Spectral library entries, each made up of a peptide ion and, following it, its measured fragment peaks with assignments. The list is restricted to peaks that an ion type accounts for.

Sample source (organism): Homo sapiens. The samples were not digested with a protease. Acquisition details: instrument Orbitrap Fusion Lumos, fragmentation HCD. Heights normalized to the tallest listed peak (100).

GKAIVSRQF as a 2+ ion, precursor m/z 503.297
120.081	3	imm F
157.134	3	int AI-CO
169.097	5	b2-NH3
185.129	2	int AI
186.124	33	b2
239.150	12	b3-H2O
240.134	4	b3-NH3
257.161	14	b3
313.223	2	int KAI
342.250	6	a4
370.245	7	b4
469.314	2	b5
474.787	5	y8(2+)
494.787	2	p-NH3(2+)
537.279	19	y4
636.347	50	y5
749.431	51	y6
820.469	100	y7
Confidence: high, 99%